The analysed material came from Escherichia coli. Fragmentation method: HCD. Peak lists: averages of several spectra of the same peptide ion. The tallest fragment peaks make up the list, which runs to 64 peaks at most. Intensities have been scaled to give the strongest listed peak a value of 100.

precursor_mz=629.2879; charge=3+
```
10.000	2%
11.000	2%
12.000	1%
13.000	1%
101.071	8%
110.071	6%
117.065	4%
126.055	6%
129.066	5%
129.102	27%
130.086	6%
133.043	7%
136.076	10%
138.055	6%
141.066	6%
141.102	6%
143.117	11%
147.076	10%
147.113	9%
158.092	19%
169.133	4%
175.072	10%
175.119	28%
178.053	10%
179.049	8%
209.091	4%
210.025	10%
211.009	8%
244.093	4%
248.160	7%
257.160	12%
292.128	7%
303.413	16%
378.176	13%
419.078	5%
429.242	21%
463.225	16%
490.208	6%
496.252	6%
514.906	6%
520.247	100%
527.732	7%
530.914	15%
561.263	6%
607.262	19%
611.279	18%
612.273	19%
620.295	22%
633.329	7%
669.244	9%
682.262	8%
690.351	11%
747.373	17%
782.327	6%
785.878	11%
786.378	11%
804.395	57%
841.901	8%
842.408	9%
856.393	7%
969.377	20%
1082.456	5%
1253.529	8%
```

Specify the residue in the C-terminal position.
R, arginine.

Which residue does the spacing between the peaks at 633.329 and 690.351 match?
Taking the difference yields 57.022, in agreement with glycine (G), residue mass 57.021.

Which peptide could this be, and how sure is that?
SSSSMKGSC[Carbamidomethyl]GIGGGIGGGSSR
Confidence: almost certain

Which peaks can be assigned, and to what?
175.119 y1, 463.225 y5, 520.247 y6, 633.329 y7, 690.351 y8, 747.373 y9, 804.395 y10, 611.279 y14 2+, 175.072 b2, 969.377 b10, 1082.456 b11, 1253.529 b14, 158.092 y1-NH3, 786.378 y10-H2O, 244.093 b3-H2O, 147.076 a2, 133.043 immonium C(cam)